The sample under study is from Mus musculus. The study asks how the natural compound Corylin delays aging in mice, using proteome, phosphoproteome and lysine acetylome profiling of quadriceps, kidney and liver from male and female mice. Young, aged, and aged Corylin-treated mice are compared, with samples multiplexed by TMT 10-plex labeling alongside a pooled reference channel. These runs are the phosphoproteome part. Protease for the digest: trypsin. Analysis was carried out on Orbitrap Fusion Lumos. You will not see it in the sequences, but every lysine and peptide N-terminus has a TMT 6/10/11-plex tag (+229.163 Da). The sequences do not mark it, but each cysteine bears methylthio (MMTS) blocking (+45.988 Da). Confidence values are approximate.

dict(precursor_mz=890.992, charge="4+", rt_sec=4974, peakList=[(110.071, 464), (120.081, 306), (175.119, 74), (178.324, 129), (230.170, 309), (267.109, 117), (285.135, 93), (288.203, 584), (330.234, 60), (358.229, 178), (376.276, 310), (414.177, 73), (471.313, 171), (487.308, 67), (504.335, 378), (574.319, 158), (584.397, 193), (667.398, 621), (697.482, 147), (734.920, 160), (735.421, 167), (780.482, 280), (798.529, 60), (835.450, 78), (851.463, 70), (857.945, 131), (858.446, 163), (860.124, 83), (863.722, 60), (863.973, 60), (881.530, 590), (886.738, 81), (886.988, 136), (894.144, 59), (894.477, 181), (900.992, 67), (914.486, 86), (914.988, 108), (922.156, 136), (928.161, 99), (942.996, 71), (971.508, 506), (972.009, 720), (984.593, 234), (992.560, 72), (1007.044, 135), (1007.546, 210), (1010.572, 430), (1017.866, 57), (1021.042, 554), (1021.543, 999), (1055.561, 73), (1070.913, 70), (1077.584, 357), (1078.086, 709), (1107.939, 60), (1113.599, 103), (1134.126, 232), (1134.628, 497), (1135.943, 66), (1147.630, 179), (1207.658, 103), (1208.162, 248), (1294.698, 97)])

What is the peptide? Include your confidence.
QLLLTADDRVNPCIGGVILFHETLYQK
Confidence: confident, 99%

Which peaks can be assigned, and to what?
b17 2+ M+1 = 1021.543, b16 2+ M+1 = 972.009, b18 2+ M+1 = 1078.086, y3 = 667.398, y5 = 881.530, b17 2+ = 1021.042, b16 2+ = 971.508, b19 2+ M+1 = 1134.628, imm(H) = 110.071, y6 = 1010.572, y2 = 504.335, b18 2+ = 1077.584, y1 = 376.276, whole tag = 230.170, imm(F) = 120.081, y4 = 780.482, b20 2+ M+1 = 1208.162, b7 = 984.593, b19 2+ = 1134.126, b3 = 584.397, b22 3+ M+1 = 894.477, y7 = 1147.630, b1 = 358.229, b2 = 471.313, b11 2+ M+1 = 735.421, b13 2+ M+1 = 858.446, b11 2+ = 734.920, y7 2+ = 574.319, b4 = 697.482, prec-NH3 4+ M+1 = 886.988, b13 2+ = 857.945, internal-HE = 267.109, b14 2+ M+1 = 914.988, b20 2+ = 1207.658, y8 = 1294.698, internal-FH = 285.135, b14 2+ = 914.486, prec-NH3 4+ = 886.738, internal-FHE = 414.177, y6-H2O = 992.560, b15 2+ = 942.996, y2-NH3 = 487.308, a1 = 330.234, b5 = 798.529, b22 3+ = 894.144

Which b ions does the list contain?
b1, b2, b3, b4, b5, b7, b11, b13, b14, b15, b16, b17, b18, b19, b20 and b22.

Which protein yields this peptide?
Fructose-bisphosphate aldolase A (Aldoa, P05064), residues 61 to 87 (shared; other genes: 1).